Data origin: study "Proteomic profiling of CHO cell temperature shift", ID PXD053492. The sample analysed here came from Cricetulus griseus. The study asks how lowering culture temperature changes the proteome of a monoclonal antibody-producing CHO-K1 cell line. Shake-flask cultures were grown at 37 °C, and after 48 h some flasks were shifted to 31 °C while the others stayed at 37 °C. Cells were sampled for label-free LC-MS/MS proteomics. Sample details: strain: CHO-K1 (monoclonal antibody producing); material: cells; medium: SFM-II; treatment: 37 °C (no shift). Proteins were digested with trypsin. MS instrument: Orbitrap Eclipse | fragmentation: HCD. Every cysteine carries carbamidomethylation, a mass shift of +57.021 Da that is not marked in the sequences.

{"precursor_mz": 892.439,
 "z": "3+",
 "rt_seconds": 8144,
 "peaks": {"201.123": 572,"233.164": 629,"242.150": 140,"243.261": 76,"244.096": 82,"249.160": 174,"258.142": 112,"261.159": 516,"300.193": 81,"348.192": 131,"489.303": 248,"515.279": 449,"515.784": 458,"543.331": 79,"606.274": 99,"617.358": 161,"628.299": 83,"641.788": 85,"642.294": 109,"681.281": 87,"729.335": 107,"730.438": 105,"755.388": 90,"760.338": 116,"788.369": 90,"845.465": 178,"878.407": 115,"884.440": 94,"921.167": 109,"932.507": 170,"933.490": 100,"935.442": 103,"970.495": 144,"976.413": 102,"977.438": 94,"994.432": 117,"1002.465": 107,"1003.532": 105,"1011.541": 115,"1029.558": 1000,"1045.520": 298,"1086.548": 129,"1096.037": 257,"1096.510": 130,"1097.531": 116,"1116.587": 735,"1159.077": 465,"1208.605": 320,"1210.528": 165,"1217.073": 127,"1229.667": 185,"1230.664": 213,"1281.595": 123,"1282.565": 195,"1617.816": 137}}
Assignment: TVVDESESFFSAFLSPSDIQTIQK [99%]
Mods: none; Molecular formula: C120H183N27O42; Calculated monoisotopic mass: 2674.3014 Da; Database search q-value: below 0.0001; Protein match: TATA element modulatory factor (Tmf1, G3GS63); Species: Cricetulus griseus; Neutral mass: 2674.295 Da
Annotation: b2 = 201.123; internal FL-CO = 233.164; internal IQ = 242.150; y2-NH3 = 258.142; internal FL = 261.159; b3 = 300.193; internal FLS = 348.192; y4 = 489.303; y9²⁺ = 515.279; y9²⁺+i = 515.784; y5 = 617.358; y6 = 730.438; b7 = 760.338; y7 = 845.465; y8 = 932.507; b9-H2O = 976.413; b9 = 994.432; y9-H2O = 1011.541; y9 = 1029.558; y10 = 1116.587; b11-H2O = 1210.528; y11 = 1229.667; y11+i = 1230.664